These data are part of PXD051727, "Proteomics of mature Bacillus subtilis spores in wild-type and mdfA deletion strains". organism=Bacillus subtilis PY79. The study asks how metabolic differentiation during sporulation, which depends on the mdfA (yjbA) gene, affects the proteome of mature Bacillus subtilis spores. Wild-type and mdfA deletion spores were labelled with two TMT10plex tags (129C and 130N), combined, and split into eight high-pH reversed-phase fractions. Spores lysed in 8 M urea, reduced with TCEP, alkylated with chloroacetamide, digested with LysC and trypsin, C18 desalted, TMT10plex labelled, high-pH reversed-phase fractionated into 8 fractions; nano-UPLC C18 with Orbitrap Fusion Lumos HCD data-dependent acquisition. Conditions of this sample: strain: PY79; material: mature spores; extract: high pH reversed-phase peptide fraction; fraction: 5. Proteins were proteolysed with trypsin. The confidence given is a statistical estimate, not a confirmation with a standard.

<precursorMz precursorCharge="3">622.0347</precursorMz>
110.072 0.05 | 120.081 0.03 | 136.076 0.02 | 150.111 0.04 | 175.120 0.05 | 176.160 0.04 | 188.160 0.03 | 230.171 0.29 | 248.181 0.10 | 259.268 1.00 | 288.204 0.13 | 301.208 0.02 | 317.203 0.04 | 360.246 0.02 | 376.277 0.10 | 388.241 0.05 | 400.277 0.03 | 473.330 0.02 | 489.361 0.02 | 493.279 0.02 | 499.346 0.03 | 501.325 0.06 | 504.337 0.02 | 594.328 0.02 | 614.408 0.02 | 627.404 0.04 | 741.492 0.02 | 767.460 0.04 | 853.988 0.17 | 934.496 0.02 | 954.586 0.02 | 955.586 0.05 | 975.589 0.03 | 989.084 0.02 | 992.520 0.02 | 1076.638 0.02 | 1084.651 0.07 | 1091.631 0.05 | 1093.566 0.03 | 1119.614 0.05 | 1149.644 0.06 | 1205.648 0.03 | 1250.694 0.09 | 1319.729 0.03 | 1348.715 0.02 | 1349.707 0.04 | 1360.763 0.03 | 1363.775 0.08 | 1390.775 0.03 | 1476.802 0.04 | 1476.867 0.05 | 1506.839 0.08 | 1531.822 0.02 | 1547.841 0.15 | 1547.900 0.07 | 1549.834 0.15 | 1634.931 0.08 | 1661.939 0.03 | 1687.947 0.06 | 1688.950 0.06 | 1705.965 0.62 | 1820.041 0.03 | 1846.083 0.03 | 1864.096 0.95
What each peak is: 376.277: y1, 504.337: y3, 1149.644: y9, 1250.694: y10, 1363.775: y11, 1476.867: y12, 1547.900: y13, 317.203: b1, 388.241: b2, 501.325: b3, 614.408: b4, 1119.614: b9, 1360.763: b11, 360.246: a2, 473.330: a3, 1091.631: a9, 1864.096: precursor, 230.171: tag ion
Ranked matches:
1. [+229.1629]-SAIITGPVELQGAK[+229.1629] plus a sodium ion in place of a proton (+21.982 Da), site not determined [40%]
Observed mass: 1863.082 Da